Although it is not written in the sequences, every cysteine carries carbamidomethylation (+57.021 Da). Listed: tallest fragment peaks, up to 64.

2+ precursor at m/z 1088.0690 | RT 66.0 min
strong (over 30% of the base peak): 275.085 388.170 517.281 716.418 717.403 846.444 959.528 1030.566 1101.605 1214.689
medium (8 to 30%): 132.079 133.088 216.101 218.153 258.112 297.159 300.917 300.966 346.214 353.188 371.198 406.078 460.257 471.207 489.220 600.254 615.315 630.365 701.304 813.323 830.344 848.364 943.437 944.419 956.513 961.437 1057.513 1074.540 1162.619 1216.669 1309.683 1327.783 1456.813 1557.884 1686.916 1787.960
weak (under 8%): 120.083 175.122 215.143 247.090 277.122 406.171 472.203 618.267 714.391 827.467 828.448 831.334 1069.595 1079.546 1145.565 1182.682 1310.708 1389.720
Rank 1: NCLTETELIAALESLGNQAK, confident, 99%
Modified residues: only the fixed ones
Elemental formula: C91H155N25O34S
Theoretical neutral mass: 2174.0889 Da
Precursor error: +15.9 ppm
Share of listed intensity explained: 70%
Source protein: Replication restart protein PriA (priA, A0A2X0SGI7)
Residues: 181-200
Organism: Brochothrix thermosphacta
Precursor neutral mass: 2174.123 Da
Fragment matches: 215.14 is int. LT; 218.15 is y(2); 247.09 is a(2); 275.09 is b(2); 346.21 is y(3); 388.17 is b(3); 460.26 is y(4); 471.21 is b(4)-H2O; 489.22 is b(4); 517.28 is y(5); 600.25 is b(5)-H2O; 618.27 is b(5); 630.37 is y(6); 701.30 is b(6)-H2O; 717.40 is y(7); 830.34 is b(7)-H2O; 831.33 is b(7)-NH3; 846.44 is y(8); 848.36 is b(7); 943.44 is b(8)-H2O; 944.42 is b(8)-NH3; 959.53 is y(9); 961.44 is b(8); 1030.57 is y(10); 1057.51 is b(9)-NH3; 1074.54 is b(9); 1079.55 is precursor-NH3(2+); 1101.61 is y(11); 1145.57 is b(10); 1214.69 is y(12); 1327.78 is y(13); 1456.81 is y(14); 1557.88 is y(15); 1686.92 is y(16); 1787.96 is y(17)

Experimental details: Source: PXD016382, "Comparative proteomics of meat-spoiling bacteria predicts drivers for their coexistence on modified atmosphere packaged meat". Sample details: material: bacterial cells; medium: meat simulation medium; time: exponential growth phase. The digest was prepared with trypsin. MS instrument: Q Exactive HF-X | fragmentation: HCD.